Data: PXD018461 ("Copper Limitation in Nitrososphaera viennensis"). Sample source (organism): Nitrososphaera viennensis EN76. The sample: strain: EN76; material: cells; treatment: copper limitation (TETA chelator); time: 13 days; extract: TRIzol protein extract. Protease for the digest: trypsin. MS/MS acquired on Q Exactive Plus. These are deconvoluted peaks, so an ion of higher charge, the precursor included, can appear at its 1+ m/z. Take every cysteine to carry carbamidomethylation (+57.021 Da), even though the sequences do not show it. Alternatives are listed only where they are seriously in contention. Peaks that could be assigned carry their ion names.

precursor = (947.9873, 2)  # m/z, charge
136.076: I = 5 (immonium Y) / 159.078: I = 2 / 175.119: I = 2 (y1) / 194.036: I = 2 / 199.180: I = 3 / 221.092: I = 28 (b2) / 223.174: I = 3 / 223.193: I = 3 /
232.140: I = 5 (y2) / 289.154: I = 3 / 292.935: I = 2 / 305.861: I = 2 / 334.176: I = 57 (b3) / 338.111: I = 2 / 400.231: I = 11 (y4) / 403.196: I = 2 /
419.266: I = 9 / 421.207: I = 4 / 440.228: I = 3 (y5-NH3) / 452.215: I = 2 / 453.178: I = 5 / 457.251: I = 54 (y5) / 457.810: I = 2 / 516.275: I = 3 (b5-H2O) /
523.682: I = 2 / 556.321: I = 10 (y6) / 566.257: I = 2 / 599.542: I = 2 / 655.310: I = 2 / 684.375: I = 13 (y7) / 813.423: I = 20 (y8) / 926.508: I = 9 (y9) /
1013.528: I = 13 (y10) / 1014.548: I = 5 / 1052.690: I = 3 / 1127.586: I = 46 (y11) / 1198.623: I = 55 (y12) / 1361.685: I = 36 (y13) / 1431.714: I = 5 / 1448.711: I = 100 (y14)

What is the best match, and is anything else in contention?
1. YGLISYANSLEQVGPAGR - 0.99

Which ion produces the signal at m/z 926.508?
m/z 926.508 is due to y9, that is, the last 9 residues (LEQVGPAGR), charge 1+.

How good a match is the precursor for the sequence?
Calc. m/z 947.9865, error +0.8 ppm.

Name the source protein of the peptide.
Glutamyl-tRNA(Gln) amidotransferase subunit A (gatA, A0A060HQ21), residues 200 to 217.

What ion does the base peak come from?
m/z 1448.711 is identified as y14, representing the last 14 residues (SYANSLEQVGPAGR), charge 1+.